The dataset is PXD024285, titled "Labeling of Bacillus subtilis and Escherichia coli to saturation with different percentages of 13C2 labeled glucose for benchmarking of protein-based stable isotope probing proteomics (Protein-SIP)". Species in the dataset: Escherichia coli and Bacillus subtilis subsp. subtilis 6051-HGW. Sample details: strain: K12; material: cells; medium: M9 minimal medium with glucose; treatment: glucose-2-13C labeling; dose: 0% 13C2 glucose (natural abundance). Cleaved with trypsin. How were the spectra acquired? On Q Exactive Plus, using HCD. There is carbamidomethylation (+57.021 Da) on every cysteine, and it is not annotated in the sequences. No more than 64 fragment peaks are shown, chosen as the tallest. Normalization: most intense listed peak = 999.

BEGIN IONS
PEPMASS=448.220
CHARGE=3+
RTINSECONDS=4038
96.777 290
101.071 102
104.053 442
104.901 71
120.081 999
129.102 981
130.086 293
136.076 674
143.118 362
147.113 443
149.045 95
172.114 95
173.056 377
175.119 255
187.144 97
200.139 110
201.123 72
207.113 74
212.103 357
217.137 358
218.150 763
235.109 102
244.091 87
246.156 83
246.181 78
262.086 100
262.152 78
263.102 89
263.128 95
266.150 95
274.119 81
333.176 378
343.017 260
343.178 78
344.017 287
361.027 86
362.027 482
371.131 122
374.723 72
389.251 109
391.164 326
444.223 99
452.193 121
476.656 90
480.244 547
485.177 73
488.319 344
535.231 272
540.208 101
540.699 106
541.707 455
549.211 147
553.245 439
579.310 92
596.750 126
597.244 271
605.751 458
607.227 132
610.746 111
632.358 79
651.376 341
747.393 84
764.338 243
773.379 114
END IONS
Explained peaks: 147.113 -> y1 | 218.150 -> y2 | 333.176 -> y3 | 480.244 -> y4 | 579.310 -> y5 | 452.193 -> b3 | 553.245 -> b4 | 764.338 -> b6 | 129.102 -> y1-H2O | 130.086 -> y1-NH3 | 200.139 -> y2-H2O | 201.123 -> y2-NH3 | 773.379 -> y7-NH3 | 535.231 -> b4-H2O | 120.081 -> Imm-F | 136.076 -> Imm-Y
Best candidate: KYCTPNVFDAK [high]
Modifications: only the fixed ones; Molecular formula: C60H91N15O18S; Intensity explained: 43%; Backbone bonds with an ion: 7 of 10; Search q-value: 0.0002; From protein: Phosphoserine aminotransferase (serC, Q8XEA7); Measured neutral mass: 1341.638 Da